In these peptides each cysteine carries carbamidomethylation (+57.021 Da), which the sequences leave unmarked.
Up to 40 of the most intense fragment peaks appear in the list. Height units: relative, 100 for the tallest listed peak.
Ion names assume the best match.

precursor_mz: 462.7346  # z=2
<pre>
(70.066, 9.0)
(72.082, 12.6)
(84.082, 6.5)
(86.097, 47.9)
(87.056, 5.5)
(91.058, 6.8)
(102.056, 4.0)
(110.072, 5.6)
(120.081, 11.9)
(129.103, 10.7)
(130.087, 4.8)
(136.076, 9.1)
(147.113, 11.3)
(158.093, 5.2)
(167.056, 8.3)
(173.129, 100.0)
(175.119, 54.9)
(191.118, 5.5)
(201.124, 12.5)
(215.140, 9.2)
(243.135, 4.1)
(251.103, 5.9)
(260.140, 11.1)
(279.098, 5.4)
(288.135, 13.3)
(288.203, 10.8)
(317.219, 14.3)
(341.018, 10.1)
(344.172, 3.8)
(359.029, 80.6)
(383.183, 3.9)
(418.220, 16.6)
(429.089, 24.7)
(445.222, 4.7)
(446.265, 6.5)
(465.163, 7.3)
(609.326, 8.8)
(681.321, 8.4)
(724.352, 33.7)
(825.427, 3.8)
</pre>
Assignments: 147.113 [y1]; 317.219 [y3]; 446.265 [y4]; 609.326 [y5]; 724.352 [y6]; 201.124 [b2]; 129.103 [y1-H2O]; 130.087 [y1-NH3]; 173.129 [a2]; 251.103 [int(DY-CO)]; 279.098 [int(DY)]; 465.163 [int(DYEG)]; 84.082 [imm(K-NH3)]; 86.097 [imm(L/I)]; 102.056 [imm(E)]; 136.076 [imm(Y)]
Candidate: SLDYEGLK - 90%
Monoisotopic mass: 923.4600 Da
Matched intensity: 47%
Backbone bonds with an ion: 5 of 7
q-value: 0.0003
Organism: Sordaria macrospora
Measured neutral mass: 923.455 Da

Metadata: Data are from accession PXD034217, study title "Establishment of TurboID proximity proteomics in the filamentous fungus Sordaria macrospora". Derived from Sordaria macrospora. Recorded for this sample: material: mycelium; medium: Sordaria Westergaard's medium with 50 nM biotin and 40 mg/L arginine; time: 4 days growth; treatment: biotin boost 10 µM, 30 min; extract: biotin affinity purification (Strep-Tactin). Cleaved with trypsin. The mass spectrometer was Q Exactive HF. Charge deconvolution was applied to those fragments whose charge was readable.